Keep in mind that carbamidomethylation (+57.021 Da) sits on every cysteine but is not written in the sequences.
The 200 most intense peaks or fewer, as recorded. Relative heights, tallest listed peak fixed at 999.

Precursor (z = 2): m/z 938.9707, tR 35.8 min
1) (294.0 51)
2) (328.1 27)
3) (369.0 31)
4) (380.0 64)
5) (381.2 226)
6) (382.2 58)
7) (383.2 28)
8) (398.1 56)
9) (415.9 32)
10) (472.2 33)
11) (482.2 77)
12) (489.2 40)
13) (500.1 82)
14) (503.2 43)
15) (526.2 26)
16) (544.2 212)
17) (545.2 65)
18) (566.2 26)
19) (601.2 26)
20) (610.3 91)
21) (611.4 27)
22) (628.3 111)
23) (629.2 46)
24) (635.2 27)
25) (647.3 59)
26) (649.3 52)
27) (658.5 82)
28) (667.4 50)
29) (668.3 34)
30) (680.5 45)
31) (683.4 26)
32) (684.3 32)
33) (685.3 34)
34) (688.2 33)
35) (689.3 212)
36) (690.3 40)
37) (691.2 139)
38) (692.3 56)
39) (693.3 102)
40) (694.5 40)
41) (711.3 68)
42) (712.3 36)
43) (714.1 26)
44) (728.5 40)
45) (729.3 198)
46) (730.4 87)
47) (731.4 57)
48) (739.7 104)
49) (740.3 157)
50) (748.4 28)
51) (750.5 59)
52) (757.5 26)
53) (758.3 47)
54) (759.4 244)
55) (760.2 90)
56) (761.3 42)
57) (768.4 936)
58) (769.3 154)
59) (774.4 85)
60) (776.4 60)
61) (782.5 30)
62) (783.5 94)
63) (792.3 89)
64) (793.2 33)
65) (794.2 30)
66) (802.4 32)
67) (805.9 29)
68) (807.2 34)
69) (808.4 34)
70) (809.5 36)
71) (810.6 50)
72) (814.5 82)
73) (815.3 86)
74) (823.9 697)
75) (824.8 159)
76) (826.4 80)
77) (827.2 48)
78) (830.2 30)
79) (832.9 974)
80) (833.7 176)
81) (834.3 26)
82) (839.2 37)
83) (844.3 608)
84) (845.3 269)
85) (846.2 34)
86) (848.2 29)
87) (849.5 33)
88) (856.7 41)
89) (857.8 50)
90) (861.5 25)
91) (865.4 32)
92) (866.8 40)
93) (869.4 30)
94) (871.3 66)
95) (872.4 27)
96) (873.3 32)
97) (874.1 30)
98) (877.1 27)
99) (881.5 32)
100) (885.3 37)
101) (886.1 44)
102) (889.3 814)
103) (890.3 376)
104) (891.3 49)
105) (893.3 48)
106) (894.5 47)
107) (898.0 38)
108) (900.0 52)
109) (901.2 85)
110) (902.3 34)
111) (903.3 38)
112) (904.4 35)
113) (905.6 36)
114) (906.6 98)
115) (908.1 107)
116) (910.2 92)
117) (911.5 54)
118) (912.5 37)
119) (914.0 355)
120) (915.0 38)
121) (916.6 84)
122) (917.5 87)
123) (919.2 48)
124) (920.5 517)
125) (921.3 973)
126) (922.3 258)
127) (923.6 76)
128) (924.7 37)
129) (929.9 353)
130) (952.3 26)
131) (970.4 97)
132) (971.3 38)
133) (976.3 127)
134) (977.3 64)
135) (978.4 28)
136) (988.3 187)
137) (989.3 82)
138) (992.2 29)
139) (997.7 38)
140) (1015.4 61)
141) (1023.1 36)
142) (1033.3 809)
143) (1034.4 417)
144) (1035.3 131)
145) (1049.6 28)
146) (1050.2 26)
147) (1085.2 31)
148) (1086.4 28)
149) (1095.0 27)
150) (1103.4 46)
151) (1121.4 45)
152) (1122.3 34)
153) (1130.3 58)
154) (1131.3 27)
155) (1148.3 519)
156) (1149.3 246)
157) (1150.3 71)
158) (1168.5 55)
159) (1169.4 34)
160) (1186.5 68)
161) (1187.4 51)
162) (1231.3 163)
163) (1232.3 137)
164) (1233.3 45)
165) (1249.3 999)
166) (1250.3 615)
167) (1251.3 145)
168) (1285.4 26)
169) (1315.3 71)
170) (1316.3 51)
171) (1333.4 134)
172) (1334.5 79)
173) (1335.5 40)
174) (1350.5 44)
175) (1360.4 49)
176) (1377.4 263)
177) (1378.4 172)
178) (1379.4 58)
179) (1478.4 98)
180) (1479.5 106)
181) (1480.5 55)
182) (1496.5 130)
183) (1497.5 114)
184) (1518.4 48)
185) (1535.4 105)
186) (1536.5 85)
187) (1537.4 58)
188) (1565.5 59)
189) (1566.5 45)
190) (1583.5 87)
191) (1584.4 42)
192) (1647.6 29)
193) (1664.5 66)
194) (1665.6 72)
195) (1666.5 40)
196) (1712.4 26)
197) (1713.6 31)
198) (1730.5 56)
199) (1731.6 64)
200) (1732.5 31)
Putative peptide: VIEGTKTDGSPTFYSFK
Reliability: very strong, 99%
PTMs: none
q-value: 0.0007
Protein match: Kininogen-1 (Kng1, O08677)
Position in protein: 59-75
Measured neutral mass: 1875.927 Da
Fragment matches:
294.0	y2
381.2	y3 or b4-H2O
482.2	b5-H2O
500.1	b5
544.2	y4
545.2	y4 isotope
610.3	b6-H2O
611.4	b6-H2O isotope
628.3	b6
629.2	b6 isotope
689.3	y12(2+)
691.2	y5
692.3	y5 isotope
711.3	b7-H2O
729.3	b7
730.4	b7 isotope
739.7	y13(2+) or b14-H2O(2+)
768.4	y14(2+)
792.3	y6
793.2	y6 isotope
823.9	y15-H2O(2+)
826.4	b8-H2O
832.9	y15(2+)
844.3	b8
845.3	b8 isotope
889.3	y7
890.3	y7 isotope
901.2	b9
902.3	b9 isotope
929.9	prec-H2O(2+)
970.4	b10-H2O
976.3	y8
977.3	y8 isotope
988.3	b10
989.3	b10 isotope
1033.3	y9
1034.4	y9 isotope
1148.3	y10
1149.3	y10 isotope
1168.5	b12-H2O
1186.5	b12
1187.4	b12 isotope
1249.3	y11
1250.3	y11 isotope
1333.4	b13
1334.5	b13 isotope
1377.4	y12
1378.4	y12 isotope
1478.4	y13 or b14-H2O
1479.5	b14-NH3
1480.5	b14-NH3 isotope
1496.5	b14
1497.5	b14 isotope
1535.4	y14
1536.5	y14 isotope
1583.5	b15
1584.4	b15 isotope
1664.5	y15
1665.6	y15 isotope

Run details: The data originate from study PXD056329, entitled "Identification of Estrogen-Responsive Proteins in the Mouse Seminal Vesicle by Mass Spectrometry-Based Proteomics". Sample organism: Mus musculus. The enzyme used for digestion was trypsin. Source instrument: LTQ Orbitrap Velos. Expect fragment mass errors of up to 0.5 m/z.